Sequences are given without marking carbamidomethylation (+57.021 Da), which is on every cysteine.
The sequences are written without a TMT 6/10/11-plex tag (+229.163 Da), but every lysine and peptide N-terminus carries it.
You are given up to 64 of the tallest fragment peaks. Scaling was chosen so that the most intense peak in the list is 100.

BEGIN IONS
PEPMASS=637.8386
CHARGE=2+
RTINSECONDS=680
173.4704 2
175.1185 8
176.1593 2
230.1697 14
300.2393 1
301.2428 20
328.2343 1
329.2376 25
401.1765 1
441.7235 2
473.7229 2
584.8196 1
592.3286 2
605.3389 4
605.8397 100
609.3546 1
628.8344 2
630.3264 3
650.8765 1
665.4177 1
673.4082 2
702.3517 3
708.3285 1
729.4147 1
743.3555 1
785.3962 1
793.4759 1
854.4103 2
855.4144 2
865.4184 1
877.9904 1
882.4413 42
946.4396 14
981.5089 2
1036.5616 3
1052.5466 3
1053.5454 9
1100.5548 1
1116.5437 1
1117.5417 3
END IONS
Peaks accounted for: {"precursor-CH4SO++": 605.8397, "y9-CH4SO": 882.4413, "b1": 329.2376, "a1": 301.2428, "whole tag": 230.1697, "y9": 946.4396, "y1": 175.1185, "b9-CH4SO": 1036.5616, "y7": 702.3517, "y9++": 473.7229, "y9-CH4SO++": 441.7235, "precursor-H2O++": 628.8344, "b6-CH4SO": 793.4759, "b9": 1100.5548, "b5-CH4SO": 665.4177, "b5": 729.4147, "y4-NH3": 401.1765}
Assignment: VPM[Oxidation]GVQAGDR, fairly confident, 90%
PTMs: oxidation on M3 | Chemical formula: C50[13C]4H92N15[15N]O17S | Monoisotopic mass: 1273.6652 Da | Error: -2.0 ppm | Explained intensity: 83% | Protein's organism: Chaetomium thermophilum | Neutral mass: 1273.663 Da

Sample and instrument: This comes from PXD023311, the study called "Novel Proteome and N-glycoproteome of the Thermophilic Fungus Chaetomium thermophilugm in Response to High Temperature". Sample source (organism): Thermochaetoides thermophila. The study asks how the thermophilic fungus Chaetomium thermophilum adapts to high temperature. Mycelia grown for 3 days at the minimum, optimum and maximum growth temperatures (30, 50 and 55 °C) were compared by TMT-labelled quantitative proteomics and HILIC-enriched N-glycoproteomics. Conditions of this sample: strain: CGMCC 3.17990; material: mycelium; medium: CCM medium; time: 3 days growth; temperature: 30, 50 and 55 °C mixed in one TMT set; fraction: 7. Digest: trypsin. Spectra were acquired by HCD fragmentation; the instrument was Q Exactive Plus.